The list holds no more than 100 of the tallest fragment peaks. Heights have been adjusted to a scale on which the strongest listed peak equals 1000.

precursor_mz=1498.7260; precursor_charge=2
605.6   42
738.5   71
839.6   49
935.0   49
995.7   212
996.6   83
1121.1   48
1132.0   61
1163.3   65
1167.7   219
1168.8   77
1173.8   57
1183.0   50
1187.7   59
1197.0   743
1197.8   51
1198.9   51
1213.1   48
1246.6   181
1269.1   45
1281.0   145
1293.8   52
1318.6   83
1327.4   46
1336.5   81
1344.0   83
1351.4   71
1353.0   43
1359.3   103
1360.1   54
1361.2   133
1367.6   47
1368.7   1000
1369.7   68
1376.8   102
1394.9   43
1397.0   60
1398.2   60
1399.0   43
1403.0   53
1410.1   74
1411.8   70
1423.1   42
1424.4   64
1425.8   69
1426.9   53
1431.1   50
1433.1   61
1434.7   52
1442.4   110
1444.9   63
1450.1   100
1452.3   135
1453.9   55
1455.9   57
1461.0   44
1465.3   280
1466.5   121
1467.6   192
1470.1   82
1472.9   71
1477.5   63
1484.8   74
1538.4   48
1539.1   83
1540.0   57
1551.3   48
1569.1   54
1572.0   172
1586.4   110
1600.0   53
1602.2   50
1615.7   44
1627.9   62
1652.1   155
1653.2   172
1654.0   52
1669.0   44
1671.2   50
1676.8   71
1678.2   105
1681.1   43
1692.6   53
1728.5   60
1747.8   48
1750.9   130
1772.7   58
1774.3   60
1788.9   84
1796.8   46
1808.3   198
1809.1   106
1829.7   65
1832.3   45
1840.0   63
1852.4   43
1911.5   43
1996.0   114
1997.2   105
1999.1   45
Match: NFPFVPGLEGMGVIEELGDGVTGFSSGQR, 90%
PTMs: none; Molecular formula: C133H202N34O43S; Theoretical neutral mass: 2995.4386 Da; Mass error: -0.4 ppm; Intensity explained: 32%; Backbone bonds with an ion: 11 of 28; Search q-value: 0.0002; Species: Selaginella moellendorffii; Order taken from the database: N1-V5, P6-E9, G10-M11, G18-D19, G20-V21, G23-R29
Marked peaks:
ion	m/z
y24^2	1197.0
y12	1167.7
y10	995.7
y18	1808.3
b12 or y25^2	1246.6
y16 M+1	1653.2
y16	1652.1
y13	1281.0
y17	1750.9
y20	1996.0
y18 M+1	1809.1
y20 M+1	1997.2
y27-18^2	1359.3
y10 M+1	996.6
y15	1539.1
y12 M+1	1168.8
y7	738.5
y15 M+1	1540.0
y8	839.6
b5	605.6

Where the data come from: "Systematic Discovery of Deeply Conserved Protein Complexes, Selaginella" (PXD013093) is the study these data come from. The material is from Selaginella moellendorffii. Peptides were generated by digestion with trypsin. Data were collected on Orbitrap Fusion Lumos. Expect fragment mass errors of up to 0.5 m/z.